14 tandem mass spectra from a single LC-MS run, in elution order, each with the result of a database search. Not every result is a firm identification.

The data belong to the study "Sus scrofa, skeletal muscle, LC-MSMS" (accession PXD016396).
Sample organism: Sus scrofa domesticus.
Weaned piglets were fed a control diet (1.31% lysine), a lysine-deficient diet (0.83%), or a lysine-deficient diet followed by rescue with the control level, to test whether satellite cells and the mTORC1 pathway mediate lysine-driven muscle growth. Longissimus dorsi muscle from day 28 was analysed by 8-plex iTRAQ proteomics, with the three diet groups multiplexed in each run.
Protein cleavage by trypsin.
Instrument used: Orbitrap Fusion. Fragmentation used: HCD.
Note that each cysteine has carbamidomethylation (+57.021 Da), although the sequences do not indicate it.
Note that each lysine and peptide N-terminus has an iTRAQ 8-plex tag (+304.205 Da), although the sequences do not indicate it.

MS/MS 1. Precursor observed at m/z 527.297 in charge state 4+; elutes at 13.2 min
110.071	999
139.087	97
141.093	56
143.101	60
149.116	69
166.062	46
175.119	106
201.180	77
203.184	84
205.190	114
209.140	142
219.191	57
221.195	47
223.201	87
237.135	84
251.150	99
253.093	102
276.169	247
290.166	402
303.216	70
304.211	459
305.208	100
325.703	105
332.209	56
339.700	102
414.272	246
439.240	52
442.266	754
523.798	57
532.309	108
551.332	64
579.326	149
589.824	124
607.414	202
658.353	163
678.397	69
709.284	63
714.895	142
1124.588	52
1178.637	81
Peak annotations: 175.119 y1, 607.414 y2, 304.211 y2²⁺, 532.309 y6²⁺, 1178.637 y7, 589.824 y7²⁺, 658.353 y8²⁺, 439.240 y8³⁺, 714.895 y9²⁺, 442.266 b1, 579.326 b2, 290.166 b2²⁺, 678.397 b3, 339.700 b3²⁺, 523.798 y6-NH3²⁺, 414.272 a1, 551.332 a2, 209.140 int HV-CO, 237.135 int HV, 251.150 int LH, 253.093 int HD, 110.071 imm. H, 305.208 cleaved tag
Best match: HHVLHDQNVDKR, very high

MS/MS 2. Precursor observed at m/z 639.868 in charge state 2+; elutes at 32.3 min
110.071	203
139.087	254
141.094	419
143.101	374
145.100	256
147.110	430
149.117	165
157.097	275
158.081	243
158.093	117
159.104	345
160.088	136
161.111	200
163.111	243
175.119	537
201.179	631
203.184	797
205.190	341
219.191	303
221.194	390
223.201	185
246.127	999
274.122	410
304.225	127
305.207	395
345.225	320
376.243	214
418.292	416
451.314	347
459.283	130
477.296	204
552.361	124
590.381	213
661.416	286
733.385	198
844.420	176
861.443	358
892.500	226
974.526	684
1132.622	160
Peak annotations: 175.119 y1, 345.225 y3, 733.385 y7, 861.443 y8, 158.093 y1-NH3, 844.420 y8-NH3
Best match: IQSTAEGIR, very high

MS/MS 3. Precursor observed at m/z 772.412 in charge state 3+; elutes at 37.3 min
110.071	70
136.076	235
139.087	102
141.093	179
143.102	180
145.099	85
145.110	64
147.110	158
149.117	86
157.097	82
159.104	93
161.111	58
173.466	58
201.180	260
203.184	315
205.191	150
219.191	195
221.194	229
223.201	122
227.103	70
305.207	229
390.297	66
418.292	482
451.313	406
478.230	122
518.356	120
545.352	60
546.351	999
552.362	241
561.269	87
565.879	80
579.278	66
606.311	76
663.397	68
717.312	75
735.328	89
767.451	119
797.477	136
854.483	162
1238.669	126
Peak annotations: 451.313 y1, 552.362 y2, 767.451 y4, 854.483 y5, 418.292 b1, 546.351 b2, 797.477 b5, 663.397 y3-NH3, 390.297 a1, 518.356 a2, 227.103 int PE, 478.230 int PPGPE, 136.076 imm. Y
Best match: LQPPGPETSSYSSQTK, high

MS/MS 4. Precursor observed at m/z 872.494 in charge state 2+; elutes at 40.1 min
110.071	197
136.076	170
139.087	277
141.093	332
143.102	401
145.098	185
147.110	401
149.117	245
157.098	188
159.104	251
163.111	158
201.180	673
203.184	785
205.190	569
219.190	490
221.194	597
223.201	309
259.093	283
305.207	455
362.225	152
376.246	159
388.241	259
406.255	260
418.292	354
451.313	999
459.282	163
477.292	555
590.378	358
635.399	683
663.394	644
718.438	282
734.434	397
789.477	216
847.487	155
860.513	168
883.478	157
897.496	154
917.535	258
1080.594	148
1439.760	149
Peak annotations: 451.313 y1, 663.394 y3, 883.478 y5, 406.255 b1, 477.292 b2, 590.378 b3, 718.438 b4, 789.477 b5, 860.513 b6, 917.535 b7, 1080.594 b8, 459.282 b2-H2O, 136.076 imm. Y
Best match: TAIQAAGYPDK as its M+1 isotope, high; or LSSAAYPDPSK, very low
More than one sequence is compatible with the scan.

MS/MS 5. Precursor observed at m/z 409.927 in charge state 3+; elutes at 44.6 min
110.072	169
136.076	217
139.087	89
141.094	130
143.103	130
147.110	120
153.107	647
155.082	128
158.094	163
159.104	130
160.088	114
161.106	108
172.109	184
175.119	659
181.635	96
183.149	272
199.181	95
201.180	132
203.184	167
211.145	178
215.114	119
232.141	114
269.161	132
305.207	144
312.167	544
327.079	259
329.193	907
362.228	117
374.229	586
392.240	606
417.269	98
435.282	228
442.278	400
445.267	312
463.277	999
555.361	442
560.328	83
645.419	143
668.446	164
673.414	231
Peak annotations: 175.119 y1, 232.141 y2, 329.193 y3, 442.278 y4, 555.361 y5, 668.446 y6, 392.240 b1, 463.277 b2, 560.328 b3, 673.414 b4, 158.094 y1-NH3, 215.114 y2-NH3, 312.167 y3-NH3, 445.267 b2-H2O, 435.282 a2, 155.082 int PG, 183.149 int PL-CO, 211.145 int PL
Best match: SAPLLLPGR, very high

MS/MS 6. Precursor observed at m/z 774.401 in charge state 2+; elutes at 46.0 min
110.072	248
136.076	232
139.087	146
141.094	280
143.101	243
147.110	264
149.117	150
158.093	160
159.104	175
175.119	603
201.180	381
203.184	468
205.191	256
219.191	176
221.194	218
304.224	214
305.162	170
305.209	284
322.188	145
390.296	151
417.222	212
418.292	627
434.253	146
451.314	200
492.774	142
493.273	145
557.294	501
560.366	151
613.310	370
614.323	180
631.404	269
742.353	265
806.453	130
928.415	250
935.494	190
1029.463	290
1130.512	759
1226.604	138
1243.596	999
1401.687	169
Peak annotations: 175.119 y1, 322.188 y2, 613.310 y4, 742.353 y5, 928.415 y7, 1029.463 y8, 1130.512 y9, 418.292 b1, 806.453 b5, 935.494 b6, 1226.604 b8, 158.093 y1-NH3, 305.162 y2-NH3, 390.296 a1, 136.076 imm. Y
Best match: LTTGEEYQFR, very high

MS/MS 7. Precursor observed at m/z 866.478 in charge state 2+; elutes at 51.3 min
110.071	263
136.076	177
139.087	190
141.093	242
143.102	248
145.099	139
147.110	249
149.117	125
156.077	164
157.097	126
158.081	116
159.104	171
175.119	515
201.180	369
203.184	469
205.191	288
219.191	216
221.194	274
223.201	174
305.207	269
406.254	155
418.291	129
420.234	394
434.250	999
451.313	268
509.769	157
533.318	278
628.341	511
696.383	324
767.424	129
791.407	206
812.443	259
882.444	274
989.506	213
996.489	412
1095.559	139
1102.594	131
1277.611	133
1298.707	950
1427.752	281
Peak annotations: 175.119 y1, 989.506 y9, 1102.594 y10, 1298.707 y12, 434.250 b1, 406.254 a1
Best match: EPVISAVEQTAQR, high

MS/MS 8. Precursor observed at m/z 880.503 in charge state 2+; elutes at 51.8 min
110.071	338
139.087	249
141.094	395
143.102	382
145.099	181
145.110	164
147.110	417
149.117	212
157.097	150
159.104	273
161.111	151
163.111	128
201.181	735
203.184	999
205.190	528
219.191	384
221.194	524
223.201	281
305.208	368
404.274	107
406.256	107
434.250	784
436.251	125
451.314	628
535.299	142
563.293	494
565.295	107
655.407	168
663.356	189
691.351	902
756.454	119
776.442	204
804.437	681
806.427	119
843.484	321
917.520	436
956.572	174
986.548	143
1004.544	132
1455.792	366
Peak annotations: 451.314 y1, 655.407 y3, 756.454 y4, 843.484 y5, 956.572 y6, 434.250 b1, 563.293 b2, 691.351 b3, 804.437 b4, 917.520 b5, 1004.544 b6, 986.548 b6-H2O, 406.256 a1, 535.299 a2, 663.356 a3, 776.442 a4
Best match: EEQLLSTGFK, very high

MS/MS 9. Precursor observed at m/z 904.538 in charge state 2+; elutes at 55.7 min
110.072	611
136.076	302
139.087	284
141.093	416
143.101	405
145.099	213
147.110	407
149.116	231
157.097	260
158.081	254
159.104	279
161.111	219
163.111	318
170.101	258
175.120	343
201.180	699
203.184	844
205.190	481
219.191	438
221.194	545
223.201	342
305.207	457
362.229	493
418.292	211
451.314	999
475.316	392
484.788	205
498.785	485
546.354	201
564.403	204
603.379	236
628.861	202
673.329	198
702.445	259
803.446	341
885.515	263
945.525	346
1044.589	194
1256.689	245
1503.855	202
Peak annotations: 451.314 y1, 564.403 y2, 362.229 b1, 475.316 b2, 546.354 b3, 603.379 b4, 702.445 b5, 945.525 b7, 1044.589 b8
Best match: GLAGVENVAELK, very high

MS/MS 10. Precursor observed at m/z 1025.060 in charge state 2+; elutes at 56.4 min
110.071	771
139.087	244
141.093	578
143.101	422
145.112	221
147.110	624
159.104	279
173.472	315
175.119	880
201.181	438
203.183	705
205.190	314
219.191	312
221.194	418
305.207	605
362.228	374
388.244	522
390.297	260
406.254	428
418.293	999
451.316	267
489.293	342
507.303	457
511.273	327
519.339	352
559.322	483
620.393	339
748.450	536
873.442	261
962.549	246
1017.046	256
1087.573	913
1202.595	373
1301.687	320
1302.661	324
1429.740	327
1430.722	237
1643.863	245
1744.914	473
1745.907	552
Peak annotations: 175.119 y1, 559.322 y5, 873.442 y8, 1087.573 y10, 1202.595 y11, 1301.687 y12, 1429.740 y13, 1643.863 y15, 406.254 b1, 507.303 b2, 620.393 b3, 748.450 b4, 962.549 b6, 489.293 b2-H2O
Best match: TTLQVDTLNAELAAER, very high

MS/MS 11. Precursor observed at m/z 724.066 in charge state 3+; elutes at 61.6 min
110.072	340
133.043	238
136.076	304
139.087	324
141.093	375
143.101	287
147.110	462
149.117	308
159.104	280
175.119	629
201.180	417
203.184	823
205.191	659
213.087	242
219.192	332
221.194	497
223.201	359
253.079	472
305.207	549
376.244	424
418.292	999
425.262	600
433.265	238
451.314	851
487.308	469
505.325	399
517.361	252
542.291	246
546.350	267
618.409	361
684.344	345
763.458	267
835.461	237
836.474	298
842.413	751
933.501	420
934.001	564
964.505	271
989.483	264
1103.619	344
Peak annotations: 451.314 y1, 542.291 y11³⁺, 376.244 b1, 433.265 b2, 546.350 b3, 964.505 y5-H2O
Best match: AGLLGTLEEMRDEK, high

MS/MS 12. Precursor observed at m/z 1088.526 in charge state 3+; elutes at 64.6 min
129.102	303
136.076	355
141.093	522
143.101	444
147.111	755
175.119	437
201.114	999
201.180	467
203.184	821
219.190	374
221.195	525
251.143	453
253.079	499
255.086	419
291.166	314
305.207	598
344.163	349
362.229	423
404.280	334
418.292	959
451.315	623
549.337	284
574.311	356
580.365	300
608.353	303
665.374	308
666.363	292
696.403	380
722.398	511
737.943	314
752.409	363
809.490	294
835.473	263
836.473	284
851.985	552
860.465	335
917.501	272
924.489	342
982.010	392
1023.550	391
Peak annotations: 451.315 y1, 580.365 y2, 752.409 y4, 924.489 y6, 1023.550 y7, 418.292 b1, 549.337 b2, 696.403 b3, 809.490 b4, 136.076 imm. Y
Best match: IMFINNCGLTDDSEYYVTAGDEK, high

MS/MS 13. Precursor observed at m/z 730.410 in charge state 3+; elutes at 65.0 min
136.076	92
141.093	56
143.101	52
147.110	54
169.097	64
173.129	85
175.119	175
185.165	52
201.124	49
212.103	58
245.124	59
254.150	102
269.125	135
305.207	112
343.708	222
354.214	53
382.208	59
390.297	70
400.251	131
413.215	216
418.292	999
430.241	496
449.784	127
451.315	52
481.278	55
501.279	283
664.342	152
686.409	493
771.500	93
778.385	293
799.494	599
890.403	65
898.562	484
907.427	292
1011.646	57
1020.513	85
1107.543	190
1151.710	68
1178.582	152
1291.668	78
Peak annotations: 175.119 y1, 430.241 y4, 501.279 y5, 664.342 y6, 778.385 y7, 907.427 y8, 1020.513 y9, 1107.543 y10, 1178.582 y11, 1291.668 y12, 686.409 b4, 799.494 b5, 898.562 b6, 1011.646 b7, 245.124 y2-NH3, 413.215 y4-NH3, 890.403 y8-NH3, 1151.710 b9-H2O, 771.500 a5, 169.097 int AP, 173.129 int SL-CO, 201.124 int SL, 212.103 int PN, 269.125 int PNG, 382.208 int PNGL, 481.278 int PNGLV, 136.076 imm. Y
Best match: LPNGLVIASLENYAPASR, very high

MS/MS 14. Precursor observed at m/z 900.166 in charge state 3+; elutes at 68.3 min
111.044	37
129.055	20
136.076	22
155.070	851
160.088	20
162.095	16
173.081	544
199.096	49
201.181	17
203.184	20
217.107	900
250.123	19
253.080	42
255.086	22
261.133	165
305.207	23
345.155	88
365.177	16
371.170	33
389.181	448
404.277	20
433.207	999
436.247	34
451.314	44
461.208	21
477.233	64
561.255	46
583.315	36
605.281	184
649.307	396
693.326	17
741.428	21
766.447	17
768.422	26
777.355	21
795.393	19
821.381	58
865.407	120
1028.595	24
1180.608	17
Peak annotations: 451.314 y1, 766.447 y4, 404.277 b1, 1180.608 b8, 136.076 imm. Y
Best match: VLAENEYGIGLPAETAESVK, low